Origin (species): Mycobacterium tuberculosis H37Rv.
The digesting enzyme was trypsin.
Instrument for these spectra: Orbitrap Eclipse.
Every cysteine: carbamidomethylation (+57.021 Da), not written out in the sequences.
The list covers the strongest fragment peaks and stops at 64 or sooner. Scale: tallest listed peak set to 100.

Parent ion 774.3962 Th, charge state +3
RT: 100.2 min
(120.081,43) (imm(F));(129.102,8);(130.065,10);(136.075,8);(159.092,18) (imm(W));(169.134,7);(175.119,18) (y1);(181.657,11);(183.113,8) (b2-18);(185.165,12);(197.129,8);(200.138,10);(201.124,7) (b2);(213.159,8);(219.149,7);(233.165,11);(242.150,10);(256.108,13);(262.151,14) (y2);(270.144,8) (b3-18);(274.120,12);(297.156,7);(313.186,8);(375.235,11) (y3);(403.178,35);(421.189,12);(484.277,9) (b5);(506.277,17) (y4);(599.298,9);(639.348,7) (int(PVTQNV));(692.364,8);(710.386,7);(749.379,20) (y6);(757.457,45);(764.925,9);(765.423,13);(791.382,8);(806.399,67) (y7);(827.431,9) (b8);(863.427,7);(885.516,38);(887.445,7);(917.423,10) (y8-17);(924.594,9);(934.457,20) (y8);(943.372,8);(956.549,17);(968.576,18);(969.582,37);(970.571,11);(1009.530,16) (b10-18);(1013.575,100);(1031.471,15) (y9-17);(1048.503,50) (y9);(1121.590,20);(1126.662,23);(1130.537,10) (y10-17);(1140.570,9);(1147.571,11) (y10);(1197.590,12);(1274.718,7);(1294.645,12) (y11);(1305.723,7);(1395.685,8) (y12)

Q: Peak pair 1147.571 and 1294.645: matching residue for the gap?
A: The step is 147.074; phenylalanine (F) has residue mass 147.068 and matches it.

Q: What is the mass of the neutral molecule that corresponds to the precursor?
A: Take the m/z, subtract 1.00728, multiply what remains by 3, and you get 2320.167 Da.

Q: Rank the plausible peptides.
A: LSSPVTQNVTFVNQGGWMLSR, probability 0.99